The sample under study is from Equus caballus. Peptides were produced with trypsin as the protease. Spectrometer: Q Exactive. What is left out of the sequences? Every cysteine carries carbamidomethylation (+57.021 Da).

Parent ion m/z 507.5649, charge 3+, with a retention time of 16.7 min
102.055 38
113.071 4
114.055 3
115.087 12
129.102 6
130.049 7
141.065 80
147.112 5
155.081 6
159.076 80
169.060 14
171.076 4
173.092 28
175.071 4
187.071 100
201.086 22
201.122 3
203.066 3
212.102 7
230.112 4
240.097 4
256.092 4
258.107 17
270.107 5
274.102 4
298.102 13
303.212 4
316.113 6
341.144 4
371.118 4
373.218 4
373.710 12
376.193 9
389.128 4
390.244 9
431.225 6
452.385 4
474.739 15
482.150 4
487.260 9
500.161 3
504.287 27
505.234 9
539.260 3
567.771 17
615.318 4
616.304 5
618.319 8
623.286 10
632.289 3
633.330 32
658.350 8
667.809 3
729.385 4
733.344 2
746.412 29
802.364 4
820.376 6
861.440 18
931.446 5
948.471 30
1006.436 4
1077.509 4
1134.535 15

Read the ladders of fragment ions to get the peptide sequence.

Precursor (3+) at m/z 507.5649: neutral mass 1519.673 Da.

Reading the y ions from the C-terminus, with water plus a proton (19.018) as the start:
y1 147.112: +128.094 = K
y2 303.212: +156.100 = R
y3 390.244: +87.032 = S
y4 504.287: +114.043 = N
y5 633.330: +129.043 = E
y6 746.412: +113.082 = L/I
y7 861.440: +115.028 = D
y8 948.471: +87.031 = S
y9 1077.509: +129.038 = E
y10 1134.535: +57.026 = G
Going from the last y ion to the whole peptide (MH+): 386.15 = a gap, not read here

b series (read from the N-terminus; start 1.007, a proton):
b 187.071: +186.064 = a mass that would fit W, or A + D, or E + G
b 258.107: +71.036 = A

b 258.107 plus y 1134.535 differs from the neutral mass plus two protons by 129.05 = E

Reading, N- to C-terminus: [186.064 Da]AEGESDLENSRK (unresolved stretches are given as masses). Any L could be I.

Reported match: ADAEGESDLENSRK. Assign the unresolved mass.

186.064: AD, 186.064 by calculation
The peptide's calculated mass is 1519.675 Da.

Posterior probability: 99%
Identified fragments: 147.112 y1, 303.212 y2, 390.244 y3, 504.287 y4, 633.330 y5, 746.412 y6, 373.710 y6++, 861.440 y7, 431.225 y7++, 948.471 y8, 474.739 y8++, 1077.509 y9, 539.260 y9++, 1134.535 y10, 567.771 y10++, 632.289 y11++, 667.809 y12++, 187.071 b2, 258.107 b3, 129.102 y1-H2O, 373.218 y3-NH3, 487.260 y4-NH3, 615.318 y5-H2O, 616.304 y5-NH3, 729.385 y6-NH3, 931.446 y8-NH3, 623.286 y11-H2O++, 169.060 b2-H2O, 240.097 b3-H2O, 159.076 a2, 230.112 a3, 173.092 internal-AE-CO, 175.071 internal-SD-CO, 201.086 internal-AE, 203.066 internal-SD, 256.092 internal-GES-H2O, 274.102 internal-GES, 298.102 internal-DAE-H2O, 316.113 internal-DAE, 389.128 internal-GESD, 102.055 immonium E